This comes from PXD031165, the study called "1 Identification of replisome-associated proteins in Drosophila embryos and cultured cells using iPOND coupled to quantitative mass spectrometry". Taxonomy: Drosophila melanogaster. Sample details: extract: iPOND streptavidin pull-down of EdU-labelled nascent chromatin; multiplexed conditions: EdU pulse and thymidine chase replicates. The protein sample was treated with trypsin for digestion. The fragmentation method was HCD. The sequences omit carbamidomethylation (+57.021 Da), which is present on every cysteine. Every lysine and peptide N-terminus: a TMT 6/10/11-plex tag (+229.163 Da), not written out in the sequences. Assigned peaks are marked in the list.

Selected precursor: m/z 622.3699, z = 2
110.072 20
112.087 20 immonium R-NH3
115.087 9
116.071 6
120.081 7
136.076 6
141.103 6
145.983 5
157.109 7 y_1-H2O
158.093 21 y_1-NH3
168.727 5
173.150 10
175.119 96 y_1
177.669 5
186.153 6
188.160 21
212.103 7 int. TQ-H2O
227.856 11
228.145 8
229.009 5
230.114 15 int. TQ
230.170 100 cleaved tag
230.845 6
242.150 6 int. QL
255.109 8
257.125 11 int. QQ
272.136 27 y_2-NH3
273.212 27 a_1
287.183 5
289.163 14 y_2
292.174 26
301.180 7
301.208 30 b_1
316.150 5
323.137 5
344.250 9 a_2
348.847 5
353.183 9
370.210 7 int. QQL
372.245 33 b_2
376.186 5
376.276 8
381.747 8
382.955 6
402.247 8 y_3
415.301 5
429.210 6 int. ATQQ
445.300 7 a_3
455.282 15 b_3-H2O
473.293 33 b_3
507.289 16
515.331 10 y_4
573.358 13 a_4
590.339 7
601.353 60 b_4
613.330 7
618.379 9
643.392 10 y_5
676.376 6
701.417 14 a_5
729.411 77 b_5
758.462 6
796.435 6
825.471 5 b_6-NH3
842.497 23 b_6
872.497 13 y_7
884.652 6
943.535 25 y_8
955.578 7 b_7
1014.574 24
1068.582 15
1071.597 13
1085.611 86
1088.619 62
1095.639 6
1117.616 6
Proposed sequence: AATQQLLNR
Confidence: 0.99
Mods: only the fixed ones; Elemental formula: C50[13C]4H95N16[15N]O16; Calculated mass: 1242.7247 Da; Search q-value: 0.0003; Neutral mass: 1242.725 Da; Termini: one end was not made by the enzyme; Residues the ladder does not order: none